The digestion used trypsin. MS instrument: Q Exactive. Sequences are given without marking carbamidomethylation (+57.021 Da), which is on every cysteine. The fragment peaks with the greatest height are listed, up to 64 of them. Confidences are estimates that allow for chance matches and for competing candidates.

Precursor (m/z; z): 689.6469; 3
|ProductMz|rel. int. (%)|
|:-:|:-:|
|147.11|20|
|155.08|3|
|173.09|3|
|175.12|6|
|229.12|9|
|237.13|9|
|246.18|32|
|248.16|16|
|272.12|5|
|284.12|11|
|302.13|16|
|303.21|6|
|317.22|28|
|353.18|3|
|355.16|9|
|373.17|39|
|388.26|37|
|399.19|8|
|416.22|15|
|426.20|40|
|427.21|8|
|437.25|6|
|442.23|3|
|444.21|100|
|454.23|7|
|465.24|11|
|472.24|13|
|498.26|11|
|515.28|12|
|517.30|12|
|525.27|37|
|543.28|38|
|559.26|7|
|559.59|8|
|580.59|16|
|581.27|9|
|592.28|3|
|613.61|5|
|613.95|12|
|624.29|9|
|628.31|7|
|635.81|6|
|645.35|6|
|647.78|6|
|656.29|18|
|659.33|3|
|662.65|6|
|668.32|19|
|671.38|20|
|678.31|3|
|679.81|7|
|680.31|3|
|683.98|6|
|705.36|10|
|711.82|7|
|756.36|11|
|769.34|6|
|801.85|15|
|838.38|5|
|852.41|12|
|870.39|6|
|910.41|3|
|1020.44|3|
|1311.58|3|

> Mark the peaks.
y1 147.11, b2 229.12, y2 248.16, y4-H2O 416.22, b7++ 427.21, a4 437.25, b4 465.24, y15+++ 580.59, y5 581.27, y16+++ 613.61, y16+++ iso1 613.95, y12-CH4SO++ 624.29, b5 628.31, y12-NH3++ 647.78, y12++ 656.29, parent-CH4SO+++ 668.32, parent-NH3+++ 683.98, y13-NH3++ 711.82, b6 756.36, y7 769.34, y14++ 801.85, y15-CH4SO++ 838.38, y15++ 870.39, b16++ 910.41, y9 1020.44, y12 1311.58

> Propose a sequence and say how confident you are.
LDVHYQPGHNHTSM[Oxidation]GETK
Match confidence: 0.99